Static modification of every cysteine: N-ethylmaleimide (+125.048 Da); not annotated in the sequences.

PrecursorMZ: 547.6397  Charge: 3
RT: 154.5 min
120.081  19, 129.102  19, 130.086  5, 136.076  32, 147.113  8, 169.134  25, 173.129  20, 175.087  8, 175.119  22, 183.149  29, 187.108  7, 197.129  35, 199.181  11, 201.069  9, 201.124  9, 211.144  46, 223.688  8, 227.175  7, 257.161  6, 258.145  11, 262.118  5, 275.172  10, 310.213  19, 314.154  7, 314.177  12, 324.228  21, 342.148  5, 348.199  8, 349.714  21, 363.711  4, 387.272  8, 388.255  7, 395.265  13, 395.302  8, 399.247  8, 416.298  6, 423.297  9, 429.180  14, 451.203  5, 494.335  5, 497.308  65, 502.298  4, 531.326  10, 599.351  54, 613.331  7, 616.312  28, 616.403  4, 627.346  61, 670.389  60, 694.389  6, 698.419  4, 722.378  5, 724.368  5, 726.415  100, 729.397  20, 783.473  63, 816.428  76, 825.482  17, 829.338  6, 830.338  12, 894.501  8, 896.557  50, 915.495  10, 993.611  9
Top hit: LLREDVVSLCIQK
Posterior probability: 0.99
Next best: none close
PTMs: only the fixed ones | Precursor error: +0.3 ppm | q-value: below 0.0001 | Stretches of unproven order: R3-D5
Fragment matches: 147.113 (y1) | 275.172 (y2) | 388.255 (y3) | 616.312 (y4) | 729.397 (y5) | 816.428 (y6) | 915.495 (y7) | 227.175 (b2) | 627.346 (b5) | 314.177 (b5(2+)) | 726.415 (b6) | 363.711 (b6(2+)) | 825.482 (b7) | 129.102 (y1-18) | 130.086 (y1-17) | 257.161 (y2-18) | 258.145 (y2-17) | 894.501 (b8-18) | 199.181 (a2) | 599.351 (a5) | 698.419 (a6) | 429.180 (int. SLC)

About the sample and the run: Derived from Drosophila melanogaster. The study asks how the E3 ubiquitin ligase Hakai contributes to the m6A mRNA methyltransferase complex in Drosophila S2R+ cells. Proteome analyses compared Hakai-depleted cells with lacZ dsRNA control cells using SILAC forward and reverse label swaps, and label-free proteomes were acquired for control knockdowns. Sample conditions: strain: S2R+; material: cells; genotype: control knockdown (lacZ dsRNA). The protease here was trypsin. Note that the data were acquired on Q Exactive Plus with HCD fragmentation.